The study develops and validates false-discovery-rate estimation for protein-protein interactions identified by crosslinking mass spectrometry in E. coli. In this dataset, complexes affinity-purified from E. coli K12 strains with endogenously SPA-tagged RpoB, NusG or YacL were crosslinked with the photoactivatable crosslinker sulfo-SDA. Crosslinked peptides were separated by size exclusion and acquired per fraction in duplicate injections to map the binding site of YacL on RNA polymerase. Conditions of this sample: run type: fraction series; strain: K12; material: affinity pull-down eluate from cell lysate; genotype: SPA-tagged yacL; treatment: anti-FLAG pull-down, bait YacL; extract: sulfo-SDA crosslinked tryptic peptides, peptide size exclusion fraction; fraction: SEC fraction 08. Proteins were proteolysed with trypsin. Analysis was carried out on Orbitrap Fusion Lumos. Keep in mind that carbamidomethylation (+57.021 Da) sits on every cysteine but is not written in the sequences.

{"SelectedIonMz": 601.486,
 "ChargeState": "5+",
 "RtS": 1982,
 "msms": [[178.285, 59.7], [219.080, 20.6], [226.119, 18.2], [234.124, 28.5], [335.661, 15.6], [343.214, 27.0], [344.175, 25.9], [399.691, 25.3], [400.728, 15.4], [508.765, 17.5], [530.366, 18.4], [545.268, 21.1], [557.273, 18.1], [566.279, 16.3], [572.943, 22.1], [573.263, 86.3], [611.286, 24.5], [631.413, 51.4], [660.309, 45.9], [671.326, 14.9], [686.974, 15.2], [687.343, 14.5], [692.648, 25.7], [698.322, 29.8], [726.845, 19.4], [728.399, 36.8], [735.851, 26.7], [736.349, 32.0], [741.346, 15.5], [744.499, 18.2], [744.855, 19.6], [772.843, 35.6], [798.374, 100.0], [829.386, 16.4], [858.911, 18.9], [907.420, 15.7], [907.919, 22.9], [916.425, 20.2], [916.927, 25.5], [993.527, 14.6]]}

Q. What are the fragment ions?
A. {"y5++": 343.21, "y6++": 400.73, "y8++": 508.77, "y9++": 566.28, "y12++": 744.86, "y14++": 858.91, "y14+++": 572.94, "y15++": 916.43, "y15+++": 611.29, "y16+++": 660.31, "y17+++": 698.32, "b5": 573.26, "b6++": 335.66, "b7": 798.37, "b7++": 399.69, "y9-H2O++": 557.27, "y11-H2O++": 671.33, "y12-H2O++": 735.85, "y12-NH3++": 736.35, "y15-H2O++": 907.42, "y15-NH3++": 907.92, "a5": 545.27, "internal PQ": 226.12, "y15++ isotope": 916.93}

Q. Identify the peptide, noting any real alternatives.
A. TERGEPQINFDDIELDDTDDRRPTR
Reliability: 0.99

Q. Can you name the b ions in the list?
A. b5, b6 and b7.

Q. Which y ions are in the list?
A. y5, y6, y8, y9, y12, y14, y15, y16 and y17.

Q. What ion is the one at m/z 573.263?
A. Ion b5 is the peak at m/z 573.263: the first 5 residues (TERGE), charge 1+.